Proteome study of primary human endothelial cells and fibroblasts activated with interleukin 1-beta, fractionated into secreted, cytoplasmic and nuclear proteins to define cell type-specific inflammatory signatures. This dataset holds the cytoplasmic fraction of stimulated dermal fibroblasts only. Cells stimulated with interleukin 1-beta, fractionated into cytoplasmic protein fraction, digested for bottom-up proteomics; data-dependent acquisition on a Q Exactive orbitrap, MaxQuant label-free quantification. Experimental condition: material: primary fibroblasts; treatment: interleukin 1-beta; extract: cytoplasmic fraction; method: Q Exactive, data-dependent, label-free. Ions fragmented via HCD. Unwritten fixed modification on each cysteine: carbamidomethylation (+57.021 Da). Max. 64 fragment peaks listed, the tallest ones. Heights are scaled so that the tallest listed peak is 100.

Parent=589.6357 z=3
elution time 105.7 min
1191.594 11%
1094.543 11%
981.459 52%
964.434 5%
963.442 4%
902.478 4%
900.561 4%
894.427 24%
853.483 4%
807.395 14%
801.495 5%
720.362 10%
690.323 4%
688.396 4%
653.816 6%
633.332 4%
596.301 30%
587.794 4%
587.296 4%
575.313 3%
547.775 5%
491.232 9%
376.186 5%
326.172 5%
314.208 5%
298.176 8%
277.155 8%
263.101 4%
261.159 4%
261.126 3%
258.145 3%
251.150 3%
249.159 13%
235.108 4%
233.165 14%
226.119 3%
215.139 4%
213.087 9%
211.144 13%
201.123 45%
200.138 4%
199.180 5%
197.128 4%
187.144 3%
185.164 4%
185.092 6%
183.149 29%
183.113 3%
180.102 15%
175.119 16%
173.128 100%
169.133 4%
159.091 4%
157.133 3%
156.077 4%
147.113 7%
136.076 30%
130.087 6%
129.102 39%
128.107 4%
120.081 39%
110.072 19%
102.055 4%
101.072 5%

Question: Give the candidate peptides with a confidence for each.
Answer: SLLFDPLSSSSSNKER [near certain, 99%]

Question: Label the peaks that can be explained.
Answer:
imm(E): 102.055
imm(F): 120.081
a2: 173.128
y1: 175.119
b2-H2O: 183.113
internal PL-CO: 183.149
internal DP-CO: 185.092
b2: 201.123
internal PL: 211.144
internal DP: 213.087
internal LF-CO: 233.165
internal FD-CO: 235.108
internal KE: 258.145
internal LF: 261.159
internal FD: 263.101
internal PLS: 298.176
b3: 314.208
internal DPL: 326.172
internal LFD: 376.186
y9^2: 491.232
y10^2: 547.775
y11-H2O^2: 587.296
y11-NH3^2: 587.794
y11^2: 596.301
y5: 633.332
y12^2: 653.816
y6: 720.362
y7: 807.395
y8: 894.427
y9-H2O: 963.442
y9-NH3: 964.434
y9: 981.459
y10: 1094.543
y11: 1191.594